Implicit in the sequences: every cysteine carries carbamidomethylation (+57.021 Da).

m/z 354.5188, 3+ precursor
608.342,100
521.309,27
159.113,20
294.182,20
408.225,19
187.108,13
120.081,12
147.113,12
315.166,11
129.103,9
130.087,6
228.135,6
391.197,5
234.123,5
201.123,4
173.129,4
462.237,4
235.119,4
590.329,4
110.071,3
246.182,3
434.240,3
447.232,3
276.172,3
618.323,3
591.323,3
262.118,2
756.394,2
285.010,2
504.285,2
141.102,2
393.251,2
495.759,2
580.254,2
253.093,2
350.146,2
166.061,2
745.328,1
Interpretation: APHDFTFVK [90%]
Modifications: none
Formula: C51H72N12O13
Calculated mass: 1060.5342 Da
Explained intensity: 17%
Bond coverage: 6 of 8
Protein match: dipeptidyl-peptidase IV (DPP8, A0A1D5P801)
Protein positions: 63-71
Taxon: Gallus gallus
Peak identities: immonium H at 110.071; immonium F at 120.081; y1-H2O+ at 129.103; y1-NH3+ at 130.087; a2+ at 141.102; y1+ at 147.113; y2+ at 246.182; y3+ at 393.251; y7++ at 447.232; y8++ at 495.759; y6+ at 756.394

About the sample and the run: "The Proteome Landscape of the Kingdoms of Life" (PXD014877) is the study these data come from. Experimental condition: organism: Gallus gallus; fraction: high-pH fraction 7. Enzymatic digestion was performed using trypsin. Precursors were fragmented using HCD; instrument: Q Exactive.